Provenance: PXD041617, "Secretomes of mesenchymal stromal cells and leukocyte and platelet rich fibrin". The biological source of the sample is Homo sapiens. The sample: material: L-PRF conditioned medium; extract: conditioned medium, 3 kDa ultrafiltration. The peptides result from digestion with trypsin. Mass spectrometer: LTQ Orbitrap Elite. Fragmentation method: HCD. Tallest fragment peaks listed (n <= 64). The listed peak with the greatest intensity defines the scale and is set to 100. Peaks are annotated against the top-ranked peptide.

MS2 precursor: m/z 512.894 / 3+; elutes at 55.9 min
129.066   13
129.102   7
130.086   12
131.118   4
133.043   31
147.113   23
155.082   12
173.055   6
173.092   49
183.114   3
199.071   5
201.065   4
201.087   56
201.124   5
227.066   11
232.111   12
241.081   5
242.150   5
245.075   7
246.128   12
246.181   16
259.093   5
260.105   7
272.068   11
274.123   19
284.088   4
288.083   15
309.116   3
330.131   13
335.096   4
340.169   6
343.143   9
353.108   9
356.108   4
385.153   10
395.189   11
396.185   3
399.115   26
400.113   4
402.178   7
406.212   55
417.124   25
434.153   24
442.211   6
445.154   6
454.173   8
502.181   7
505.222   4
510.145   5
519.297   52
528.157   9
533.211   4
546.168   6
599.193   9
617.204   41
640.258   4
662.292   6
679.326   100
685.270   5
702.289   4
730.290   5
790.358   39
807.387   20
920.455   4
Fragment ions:
y5 679.326
b2 201.087
y3 406.212
y4 519.297
a2 173.092
b6 617.204
y6-NH3 790.358
imm. C(cam) 133.043
EDGD internal 417.124
C(+57.02)LC(+57.02) internal 434.153
y1 147.113
y6 807.387
C(+57.02)L internal 274.123
y2 246.181
DGD internal 288.083
b3 330.131
y1-NH3 130.086
C(+57.02)L-CO internal 246.128
C(+57.02)V-CO internal 232.111
ED-H2O internal 227.066
b6-H2O 599.193
LQC(+57.02) internal 402.178
y1-H2O 129.102
C(+57.02)V internal 260.105
ED internal 245.075
b5 502.181
b4 445.154
y5 2+ 340.169
y5-NH3 662.292
DG internal 173.055
b7 730.290
LQ internal 242.150
EE internal 259.093
EE-H2O internal 241.081
y7 920.455
Putative peptide: AEEDGDLQC(+57.02)LC(+57.02)VK
Chance of being right: 0.99
Modified residues: carbamidomethylation on C9 and carbamidomethylation on C11
Formula: C61H101N17O25S2
Monoisotopic mass: 1535.6596 Da
Neutral mass: 1535.660 Da
Residues the ladder does not order: A1-E2